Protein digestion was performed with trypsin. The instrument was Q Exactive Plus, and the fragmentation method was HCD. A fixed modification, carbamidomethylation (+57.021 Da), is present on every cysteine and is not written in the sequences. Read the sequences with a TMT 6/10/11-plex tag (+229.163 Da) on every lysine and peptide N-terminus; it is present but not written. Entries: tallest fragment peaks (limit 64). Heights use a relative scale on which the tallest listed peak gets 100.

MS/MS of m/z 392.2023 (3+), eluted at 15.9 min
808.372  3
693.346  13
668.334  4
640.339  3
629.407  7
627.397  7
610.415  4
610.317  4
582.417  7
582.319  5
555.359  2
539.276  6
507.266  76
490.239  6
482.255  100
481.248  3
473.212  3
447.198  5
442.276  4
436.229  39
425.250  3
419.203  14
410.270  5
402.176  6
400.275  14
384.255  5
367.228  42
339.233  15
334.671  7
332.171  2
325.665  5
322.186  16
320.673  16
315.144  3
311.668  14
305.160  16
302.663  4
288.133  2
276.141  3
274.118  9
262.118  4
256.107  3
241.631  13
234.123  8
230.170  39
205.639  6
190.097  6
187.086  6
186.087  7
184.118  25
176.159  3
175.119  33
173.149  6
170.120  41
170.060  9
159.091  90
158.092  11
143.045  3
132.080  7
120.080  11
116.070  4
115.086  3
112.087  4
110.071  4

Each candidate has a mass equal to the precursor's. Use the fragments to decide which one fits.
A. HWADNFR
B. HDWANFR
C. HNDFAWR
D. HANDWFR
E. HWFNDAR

Best fit: B

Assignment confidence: firm, 99%
Fragment annotation:
imm(H) 110.071
imm(R-NH3) 112.087
imm(F) 120.080
y1-NH3+ 158.092
imm(W) 159.091
y1+ 175.119
b1++ 184.118
internal AN 186.087
cleaved tag 230.170
internal NF-CO 234.123
b2++ 241.631
internal NF 262.118
y2-NH3+ 305.160
y2+ 322.186
b3-H2O++ 325.665
b3++ 334.671
a1+ 339.233
b1+ 367.228
y3-NH3+ 419.203
y3+ 436.229
b2+ 482.255
y4-NH3+ 490.239
y4+ 507.266
a3+ 640.339
b3+ 668.334
y5+ 693.346
y6+ 808.372